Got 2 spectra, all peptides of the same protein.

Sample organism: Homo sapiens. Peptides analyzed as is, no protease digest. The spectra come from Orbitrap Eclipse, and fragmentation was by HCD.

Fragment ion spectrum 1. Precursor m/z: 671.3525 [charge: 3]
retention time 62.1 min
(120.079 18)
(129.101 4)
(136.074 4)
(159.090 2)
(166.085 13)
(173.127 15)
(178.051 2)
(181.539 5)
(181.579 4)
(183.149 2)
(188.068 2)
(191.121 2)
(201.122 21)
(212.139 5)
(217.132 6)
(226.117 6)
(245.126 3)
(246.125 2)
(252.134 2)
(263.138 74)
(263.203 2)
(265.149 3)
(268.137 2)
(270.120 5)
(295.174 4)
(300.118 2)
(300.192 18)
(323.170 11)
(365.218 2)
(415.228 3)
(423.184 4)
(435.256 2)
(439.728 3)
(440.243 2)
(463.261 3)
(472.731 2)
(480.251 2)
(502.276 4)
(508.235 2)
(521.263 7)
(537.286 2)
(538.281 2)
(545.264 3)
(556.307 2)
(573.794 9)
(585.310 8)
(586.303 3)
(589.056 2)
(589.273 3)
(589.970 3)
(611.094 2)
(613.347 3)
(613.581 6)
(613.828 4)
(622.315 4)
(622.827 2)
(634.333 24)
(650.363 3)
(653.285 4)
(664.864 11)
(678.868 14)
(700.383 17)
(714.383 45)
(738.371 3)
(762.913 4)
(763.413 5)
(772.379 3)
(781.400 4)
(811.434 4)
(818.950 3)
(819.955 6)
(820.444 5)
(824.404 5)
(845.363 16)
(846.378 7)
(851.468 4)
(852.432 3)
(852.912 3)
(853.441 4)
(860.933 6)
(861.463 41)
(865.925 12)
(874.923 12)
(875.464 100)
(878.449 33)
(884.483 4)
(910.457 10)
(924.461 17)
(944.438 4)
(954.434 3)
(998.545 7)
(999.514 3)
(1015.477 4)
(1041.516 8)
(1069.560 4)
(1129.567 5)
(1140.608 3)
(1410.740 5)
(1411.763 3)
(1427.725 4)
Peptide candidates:
1) [-17.0265]-QRGPRGPYPPGPLAPPQPF | 0.99
Fragment annotation: 166.09: y1, 263.14: y2, 585.31: y5, 268.14: b2, 573.79: b11^2+, 622.32: b12^2+, 678.87: b13^2+, 714.38: b14^2+, 762.91: b15^2+, 811.43: b16^2+, 875.46: b17^2+, 245.13: y2-18, 1129.57: b11-17, 1410.74: b14-17, 252.13: internal-PPG, 323.17: internal-PPQ, 365.22: internal-PGPL, 120.08: imm(F), 136.07: imm(Y), 763.41: b15^2+ isotope

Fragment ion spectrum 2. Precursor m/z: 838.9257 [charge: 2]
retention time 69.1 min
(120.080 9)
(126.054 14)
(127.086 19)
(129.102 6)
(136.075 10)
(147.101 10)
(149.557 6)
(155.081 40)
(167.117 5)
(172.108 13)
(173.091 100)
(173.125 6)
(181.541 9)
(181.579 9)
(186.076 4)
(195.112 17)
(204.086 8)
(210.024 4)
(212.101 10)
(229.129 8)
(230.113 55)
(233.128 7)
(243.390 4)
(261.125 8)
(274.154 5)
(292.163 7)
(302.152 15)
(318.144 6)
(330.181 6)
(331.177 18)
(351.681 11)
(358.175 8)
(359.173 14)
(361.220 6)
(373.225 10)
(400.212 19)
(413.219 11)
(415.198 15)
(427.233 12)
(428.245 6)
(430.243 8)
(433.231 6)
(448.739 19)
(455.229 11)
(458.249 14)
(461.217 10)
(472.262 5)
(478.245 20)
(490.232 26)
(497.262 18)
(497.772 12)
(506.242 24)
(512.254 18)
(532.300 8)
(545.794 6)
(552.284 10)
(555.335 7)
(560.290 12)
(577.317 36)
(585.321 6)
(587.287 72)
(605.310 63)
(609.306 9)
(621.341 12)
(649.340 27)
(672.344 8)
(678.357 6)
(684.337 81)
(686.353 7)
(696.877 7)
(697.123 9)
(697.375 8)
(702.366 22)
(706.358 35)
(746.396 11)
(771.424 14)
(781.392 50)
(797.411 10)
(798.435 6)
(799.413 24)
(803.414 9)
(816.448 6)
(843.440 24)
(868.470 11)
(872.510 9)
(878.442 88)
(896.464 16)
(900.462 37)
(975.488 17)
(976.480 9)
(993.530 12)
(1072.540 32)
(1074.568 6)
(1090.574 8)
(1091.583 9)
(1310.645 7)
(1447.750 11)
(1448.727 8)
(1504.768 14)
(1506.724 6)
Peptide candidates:
1) FGPGFVPPPPPPPYGPG | 0.99
Fragment annotation: 173.09: y2, 230.11: y3, 490.23: y5, 587.29: y6, 684.34: y7, 781.39: y8, 878.44: y9, 975.49: y10, 1072.54: y11, 302.15: b3, 359.17: b4, 506.24: b5, 605.31: b6, 702.37: b7, 799.41: b8, 896.46: b9, 993.53: b10, 1090.57: b11, 1447.75: b14, 1504.77: b15, 155.08: y2-18, 212.10: y3-18, 274.15: a3, 331.18: a4, 478.25: a5, 577.32: a6, 771.42: a8, 868.47: a9, 167.12: internal-PP-28, 195.11: internal-PP, 233.13: internal-PY-28, 261.13: internal-PY, 318.14: internal-PYG, 358.18: internal-PPY, 415.20: internal-PPYG, 455.23: internal-PPPY, 512.25: internal-PPPYG, 552.28: internal-PPPPY, 609.31: internal-PPPPYG, 649.34: internal-PPPPPY, 120.08: imm(F), 136.08: imm(Y), 1091.58: b11 isotope

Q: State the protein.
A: Submaxillary gland androgen-regulated protein 3B (SMR3B, P02814).

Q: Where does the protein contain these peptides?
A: QRGPRGPYPPGPLAPPQPF (23-41), FGPGFVPPPPPPPYGPG (41-57).

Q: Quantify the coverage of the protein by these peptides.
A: Coverage 44% (35/79 residues).